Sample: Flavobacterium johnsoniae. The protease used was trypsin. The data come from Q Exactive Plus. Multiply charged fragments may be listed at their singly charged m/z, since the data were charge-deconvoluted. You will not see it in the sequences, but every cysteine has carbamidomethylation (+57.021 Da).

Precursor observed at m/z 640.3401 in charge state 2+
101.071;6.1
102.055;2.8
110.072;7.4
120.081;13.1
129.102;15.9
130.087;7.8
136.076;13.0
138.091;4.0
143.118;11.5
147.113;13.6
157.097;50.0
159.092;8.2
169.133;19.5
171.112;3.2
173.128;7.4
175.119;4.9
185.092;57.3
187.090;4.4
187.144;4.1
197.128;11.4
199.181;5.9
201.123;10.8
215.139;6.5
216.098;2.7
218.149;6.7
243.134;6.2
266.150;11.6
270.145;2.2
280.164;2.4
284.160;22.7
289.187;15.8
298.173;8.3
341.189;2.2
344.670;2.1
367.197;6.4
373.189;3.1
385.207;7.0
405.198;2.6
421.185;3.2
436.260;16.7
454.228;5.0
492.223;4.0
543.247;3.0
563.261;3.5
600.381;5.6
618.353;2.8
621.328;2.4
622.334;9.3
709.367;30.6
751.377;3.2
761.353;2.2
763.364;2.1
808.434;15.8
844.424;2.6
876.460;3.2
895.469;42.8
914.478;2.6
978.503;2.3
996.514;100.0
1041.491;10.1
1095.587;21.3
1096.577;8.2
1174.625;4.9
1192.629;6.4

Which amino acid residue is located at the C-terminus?
It is lysine (K).

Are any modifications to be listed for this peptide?
No, none.

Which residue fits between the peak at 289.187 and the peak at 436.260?
gap=147.073; residue=phenylalanine (F); residue mass=147.068

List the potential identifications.
SPVTSVSWFAAK
Assignment confidence: 99%

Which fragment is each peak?
imm(F) at 120.081 | y1-H2O+ at 129.102 | y1-NH3+ at 130.087 | y1+ at 147.113 | a2+ at 157.097 | imm(W) at 159.092 | int. PV-CO at 169.133 | b2+ at 185.092 | int. PV at 197.128 | y2-NH3+ at 201.123 | y2+ at 218.149 | b3-H2O+ at 266.150 | int. PVT-H2O at 280.164 | b3+ at 284.160 | y3+ at 289.187 | int. PVT at 298.173 | b4-H2O+ at 367.197 | int. VSW at 373.189 | b4+ at 385.207 | int. SWF at 421.185 | y4+ at 436.260 | b5-H2O+ at 454.228 | int. SWFA at 492.223 | y5+ at 622.334 | y6+ at 709.367 | y7+ at 808.434 | b8+ at 844.424 | y8+ at 895.469 | y9-H2O+ at 978.503 | y9+ at 996.514 | y10+ at 1095.587 | y11-H2O+ at 1174.625 | y11+ at 1192.629

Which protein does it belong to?
Formylglycine-generating enzyme, required for sulfatase activity, contains SUMF1/FGE domain (SAMN05444388_105163, A0A1M5NXV8), residues 103 to 114.

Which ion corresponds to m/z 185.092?
The m/z 185.092 peak is b2+, meaning the first 2 residues (SP), charge 1+.